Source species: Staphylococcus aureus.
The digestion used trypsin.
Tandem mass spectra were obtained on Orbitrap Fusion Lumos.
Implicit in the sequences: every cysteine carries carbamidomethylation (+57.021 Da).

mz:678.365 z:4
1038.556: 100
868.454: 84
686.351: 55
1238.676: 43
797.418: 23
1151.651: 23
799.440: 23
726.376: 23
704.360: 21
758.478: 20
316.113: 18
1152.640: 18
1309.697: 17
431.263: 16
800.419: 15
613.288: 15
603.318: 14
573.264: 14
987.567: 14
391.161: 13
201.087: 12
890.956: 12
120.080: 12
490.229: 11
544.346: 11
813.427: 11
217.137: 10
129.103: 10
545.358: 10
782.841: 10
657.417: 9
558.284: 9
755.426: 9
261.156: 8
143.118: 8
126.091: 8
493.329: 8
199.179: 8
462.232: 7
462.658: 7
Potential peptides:
#1 FGADVITILGVAEDASIK(+42.01)AAIEEAHK [probable]
Mods: acetylation on K18
Chemical formula: C121H196N30O40
Calculated mass: 2709.4225 Da
Bonds covered: 14 of 25
From protein: 3-hexulose-6-phosphate synthase (SAV0570, Q99W39)
Organism: Staphylococcus aureus
Observed mass: 2709.431 Da
Residues whose order the peaks leave open: F1-D4, V11-D14, E22-K26
Identified fragments:
1038.556: 100 <y9>
868.454: 84 <y8>
686.351: 55 <b7-H2O>
1238.676: 43 <y11>
797.418: 23 <y7>
1151.651: 23 <y10>
799.440: 23 <b8-H2O>
726.376: 23 <y6>
704.360: 21 <b7>
758.478: 20 <?>
316.113: 18 <internal AED>
1152.640: 18 <?>
1309.697: 17 <y12>
431.263: 16 <?>
800.419: 15 <?>
613.288: 15 <y5>
603.318: 14 <b6>
573.264: 14 <?>
987.567: 14 <b10>
391.161: 13 <b4>
201.087: 12 <internal AE>
890.956: 12 <y17(2+)>
120.080: 12 <immonium F>
490.229: 11 <b5>
544.346: 11 <?>
813.427: 11 <?>
217.137: 10 <?>
129.103: 10 <y1-H2O>
545.358: 10 <?>
782.841: 10 <?>
657.417: 9 <?>
558.284: 9 <?>
755.426: 9 <?>
261.156: 8 <?>
143.118: 8 <immonium K(ac)>
126.091: 8 <immonium K(ac)-NH3>
493.329: 8 <?>
199.179: 8 <?>
462.232: 7 <a5>
462.658: 7 <?>